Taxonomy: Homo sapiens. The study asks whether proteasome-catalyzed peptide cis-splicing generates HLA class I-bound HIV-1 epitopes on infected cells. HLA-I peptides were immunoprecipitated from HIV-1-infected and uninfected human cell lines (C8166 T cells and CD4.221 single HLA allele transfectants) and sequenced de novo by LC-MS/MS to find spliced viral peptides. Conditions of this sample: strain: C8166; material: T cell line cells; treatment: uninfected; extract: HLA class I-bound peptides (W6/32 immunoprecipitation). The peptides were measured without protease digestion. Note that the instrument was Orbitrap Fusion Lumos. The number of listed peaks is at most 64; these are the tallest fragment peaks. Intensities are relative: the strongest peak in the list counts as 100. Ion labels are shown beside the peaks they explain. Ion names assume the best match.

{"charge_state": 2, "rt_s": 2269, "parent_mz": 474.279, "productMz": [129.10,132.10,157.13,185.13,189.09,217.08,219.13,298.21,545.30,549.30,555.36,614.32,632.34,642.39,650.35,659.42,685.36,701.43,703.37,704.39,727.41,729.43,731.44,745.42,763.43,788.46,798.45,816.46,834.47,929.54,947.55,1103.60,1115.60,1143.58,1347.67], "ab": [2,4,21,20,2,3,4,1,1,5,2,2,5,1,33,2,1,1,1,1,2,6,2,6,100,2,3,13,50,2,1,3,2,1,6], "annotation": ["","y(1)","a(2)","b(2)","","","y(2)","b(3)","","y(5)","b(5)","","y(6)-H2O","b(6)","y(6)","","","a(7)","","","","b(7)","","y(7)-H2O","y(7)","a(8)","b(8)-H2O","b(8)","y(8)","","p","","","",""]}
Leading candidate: LALTRSSSL, very strong
Chemical formula: C40H74N12O14; Calculated mass: 946.5447 Da; Backbone bonds with an ion: 8 of 8; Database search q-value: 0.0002; Protein: Cytohesin-interacting protein (CYTIP, O60759); Location: 59-67; Neutral mass: 946.543 Da; Order not fixed by the main ion series: none